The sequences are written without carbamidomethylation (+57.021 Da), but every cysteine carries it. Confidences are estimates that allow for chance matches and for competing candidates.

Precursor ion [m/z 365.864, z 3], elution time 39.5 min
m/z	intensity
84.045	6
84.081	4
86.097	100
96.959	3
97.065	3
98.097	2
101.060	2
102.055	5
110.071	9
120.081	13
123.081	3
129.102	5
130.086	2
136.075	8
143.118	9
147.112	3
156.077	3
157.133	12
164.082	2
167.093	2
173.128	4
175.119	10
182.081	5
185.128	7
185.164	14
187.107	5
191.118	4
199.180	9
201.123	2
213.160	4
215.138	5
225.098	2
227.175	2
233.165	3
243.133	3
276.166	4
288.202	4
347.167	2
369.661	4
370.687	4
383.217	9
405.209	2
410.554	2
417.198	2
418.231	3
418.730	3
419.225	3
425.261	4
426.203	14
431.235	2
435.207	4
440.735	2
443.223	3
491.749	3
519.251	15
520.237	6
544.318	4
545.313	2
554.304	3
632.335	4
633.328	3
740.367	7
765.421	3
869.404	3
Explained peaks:
86.097,imm L/I
426.203,y7-H2O^2
110.071,imm H
199.180,a2
740.367,y6
84.045,imm E-H2O
102.055,imm E
215.138,internal-LE-CO
370.687,y6^2
425.261,y3
288.202,y2
435.207,y7^2
243.133,internal-LE
491.749,y8^2
554.304,y4
869.404,y7
227.175,b2
Rank 1: LLEGEEHRL (very likely, 85%)
Modifications: none | Formula: C47H78N14O16 | Monoisotopic mass: 1094.5720 Da | Termini: one end was not made by the enzyme | Order not shown by the fragments: G4-E5, R8-L9

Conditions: The origin of the sample is Homo sapiens. Proteolysis was carried out with trypsin. Fragment spectra were generated by HCD and measured on Q Exactive.